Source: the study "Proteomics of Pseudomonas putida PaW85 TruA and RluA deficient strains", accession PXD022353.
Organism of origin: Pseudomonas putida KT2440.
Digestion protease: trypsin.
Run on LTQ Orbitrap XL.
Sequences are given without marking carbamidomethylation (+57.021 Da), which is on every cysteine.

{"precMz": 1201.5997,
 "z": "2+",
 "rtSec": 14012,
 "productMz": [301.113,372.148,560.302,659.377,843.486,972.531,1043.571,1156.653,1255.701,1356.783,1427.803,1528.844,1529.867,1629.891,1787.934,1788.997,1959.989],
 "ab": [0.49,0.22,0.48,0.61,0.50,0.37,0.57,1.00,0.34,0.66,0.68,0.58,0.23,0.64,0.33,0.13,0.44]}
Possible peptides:
* ANDAAGDGTTTATVLAQ(+0.98)AIVNEGLK (confidence 99%)
Mods: deamidation on Q17
Monoisotopic mass: 2401.1973 Da
Precursor error: -5.2 ppm
Backbone bonds with an ion: 15 of 24
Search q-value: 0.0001
From protein: Chaperonin GroEL (groEL, Q88N55)
Species: Pseudomonas putida
Order taken from the database: A1-D3, G6-D7, G8-T9, A18-I19, N21-K25
Annotation: b3 301.113, b4 372.148, y5 560.302, y6 659.377, y8 843.486, y9 972.531, y10 1043.571, y11 1156.653, y12 1255.701, y13 1356.783, y14 1427.803, y15 1528.844, y16 1629.891, y18 1787.934, y20 1959.989